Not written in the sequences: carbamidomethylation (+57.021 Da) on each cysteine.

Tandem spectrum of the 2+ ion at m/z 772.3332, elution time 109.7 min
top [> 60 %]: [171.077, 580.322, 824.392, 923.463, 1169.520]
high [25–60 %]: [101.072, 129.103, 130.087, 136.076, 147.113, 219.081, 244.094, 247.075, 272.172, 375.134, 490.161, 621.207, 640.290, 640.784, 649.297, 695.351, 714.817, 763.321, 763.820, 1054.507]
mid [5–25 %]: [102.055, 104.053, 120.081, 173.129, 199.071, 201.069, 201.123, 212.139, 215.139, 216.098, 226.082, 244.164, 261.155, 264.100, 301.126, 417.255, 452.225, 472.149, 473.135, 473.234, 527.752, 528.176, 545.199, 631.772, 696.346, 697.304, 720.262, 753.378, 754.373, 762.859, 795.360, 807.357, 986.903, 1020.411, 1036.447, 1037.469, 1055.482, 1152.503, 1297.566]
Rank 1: N[Deamidated]MQDMVEDYRNK
Match probability: 0.99
Alternatives: none found
Molecular formula: C62H98N18O24S2; Monoisotopic mass: 1542.6443 Da; Precursor error: +4.9 ppm; Bonds covered: 11 of 11; Protein: Keratin, type II cytoskeletal 1 (KRT1, P04264); Protein's organism: Homo sapiens
Assigned peaks: 147.113 = y1, 261.155 = y2, 417.255 = y3, 580.322 = y4, 695.351 = y5, 824.392 = y6, 923.463 = y7, 1054.507 = y8, 527.752 = y8^2+, 1169.520 = y9, 1297.566 = y10, 649.297 = y10^2+, 714.817 = y11^2+, 247.075 = b2, 375.134 = b3, 490.161 = b4, 621.207 = b5, 720.262 = b6, 129.103 = y1-H2O, 130.087 = y1-NH3, 807.357 = y6-NH3, 1037.469 = y8-NH3, 1152.503 = y9-NH3, 640.290 = y10-H2O^2+, 640.784 = y10-NH3^2+, 472.149 = b4-H2O, 473.135 = b4-NH3, 219.081 = a2, 763.321 = parent-H2O^2+, 763.820 = parent-NH3^2+, 216.098 = internal QD-CO, 244.094 = internal QD, 101.072 = imm Q, 102.055 = imm E, 104.053 = imm M, 136.076 = imm Y

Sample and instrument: Material from Homo sapiens was analysed. Experimental condition: material: colorectal tissue, microdissected cells (FFPE); clinical group: normal mucosa. Protease used: trypsin. Peptides were fragmented with HCD.